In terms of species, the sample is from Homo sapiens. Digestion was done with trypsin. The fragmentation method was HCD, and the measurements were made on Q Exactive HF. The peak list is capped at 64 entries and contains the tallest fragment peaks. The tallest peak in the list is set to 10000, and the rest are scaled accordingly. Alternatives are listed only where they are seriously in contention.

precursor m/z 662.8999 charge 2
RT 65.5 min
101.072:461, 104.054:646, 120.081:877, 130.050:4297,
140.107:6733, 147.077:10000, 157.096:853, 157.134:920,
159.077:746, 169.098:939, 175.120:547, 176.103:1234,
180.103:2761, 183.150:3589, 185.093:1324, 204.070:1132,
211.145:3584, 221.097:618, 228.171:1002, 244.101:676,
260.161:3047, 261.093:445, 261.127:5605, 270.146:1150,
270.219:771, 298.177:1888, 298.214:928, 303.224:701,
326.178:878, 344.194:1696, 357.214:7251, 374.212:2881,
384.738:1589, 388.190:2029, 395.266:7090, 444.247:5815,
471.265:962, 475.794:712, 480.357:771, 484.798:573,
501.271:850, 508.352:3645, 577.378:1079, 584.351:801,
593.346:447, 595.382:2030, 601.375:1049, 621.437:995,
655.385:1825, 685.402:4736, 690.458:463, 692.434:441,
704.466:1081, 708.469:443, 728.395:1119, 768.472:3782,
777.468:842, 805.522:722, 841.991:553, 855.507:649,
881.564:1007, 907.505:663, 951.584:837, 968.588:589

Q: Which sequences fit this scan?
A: IM[Oxidation]IPLK[Propionyl]ISPLQ
Estimated confidence: 90%

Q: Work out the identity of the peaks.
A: 147.08 is y1+ +Q, 260.16 is y2+ +L, 357.21 is y3+ +P, 444.25 is y4+ +S, 951.58 is y8+, 261.13 is b2+ +IM[Oxidation], 374.21 is b3+ +I, 471.27 is b4+ +P, 584.35 is b5+ +L, 768.47 is b6+ +K[Propionyl], 384.74 is b6++, 881.56 is b7+ +I, 968.59 is b8+ +S, 484.80 is b8++, 130.05 is y1-NH3+, 475.79 is b8-H2O++, 157.10 is internal SP-CO, 183.15 is internal IP-CO, 185.09 is internal SP, 211.15 is internal IP, 270.22 is internal LK[Propionyl]-CO, 298.18 is internal ISP, 298.21 is internal LK[Propionyl], 395.27 is internal PLK[Propionyl], 508.35 is internal IPLK[Propionyl], 595.38 is internal PLK[Propionyl]IS, 692.43 is internal PLK[Propionyl]ISP, 101.07 is imm. Q, 104.05 is imm. M

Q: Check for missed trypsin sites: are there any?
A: No.

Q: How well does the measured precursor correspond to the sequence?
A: Theoretical m/z = 662.8991, thus error = +1.2 ppm.

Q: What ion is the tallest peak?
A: The ion observed at m/z 147.077 is y1+. It represents the last residue (Q), charge 1+.